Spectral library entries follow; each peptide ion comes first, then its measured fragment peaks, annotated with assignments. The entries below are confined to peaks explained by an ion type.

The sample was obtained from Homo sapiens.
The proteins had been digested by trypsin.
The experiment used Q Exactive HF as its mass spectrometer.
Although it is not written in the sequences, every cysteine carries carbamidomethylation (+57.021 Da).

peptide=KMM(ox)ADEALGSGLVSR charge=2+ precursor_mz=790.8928
101.108[2] a1
175.119[12] y1
219.080[5] int(M(ox)A)
242.132[3] b2-H2O
260.143[4] b2
262.151[9] y2
279.083[3] int(MM(ox))
343.181[5] b3-CH4SO
361.221[3] y3
407.176[9] b3
414.220[3] b4-CH4SO
529.243[3] b5-CH4SO
531.326[11] y5
593.237[4] b5
618.357[5] y6
675.378[48] y7
758.893[100] precursor-CH4SO^2
781.884[10] precursor-H2O^2
782.383[10] precursor-NH3^2
788.463[33] y8
859.497[32] y9
988.546[33] y10
1103.568[31] y11
1174.607[39] y12
1257.648[36] y13-CH4SO
1321.637[10] y13
1388.677[23] y14-CH4SO
How sure: 0.99

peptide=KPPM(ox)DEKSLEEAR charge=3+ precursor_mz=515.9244
173.128[48] int(SL-CO)
175.119[43] y1
201.124[8] int(SL)
208.144[9] b2-H2O
226.155[22] b2
246.156[73] y2
375.198[26] y3
440.874[9] y11^3
457.174[22] int(PPM(ox)D)
472.245[19] y8-H2O^2
473.228[47] y12^3
504.241[69] y4
510.253[8] precursor-NH3^3
585.268[25] b5
612.279[10] y10^2
617.332[43] y5
628.810[88] y11-CH4SO^2
650.312[20] b6-CH4SO
660.809[87] y11^2
677.336[97] y12-CH4SO^2
700.331[7] y12-H2O^2
704.356[100] y6
709.337[69] y12^2
714.317[16] b6
832.453[20] y7
842.416[7] b7
961.495[8] y8
How sure: 0.99

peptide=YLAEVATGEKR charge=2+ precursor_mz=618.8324
136.075[59] imm Y
175.118[38] y1
249.160[100] a2
277.154[54] b2
303.214[12] y2
348.189[10] b3
477.233[11] b4
489.283[9] y4
590.322[17] y5
661.366[63] y6
760.427[51] y7
889.468[42] y8
960.511[78] y9
How sure: 0.99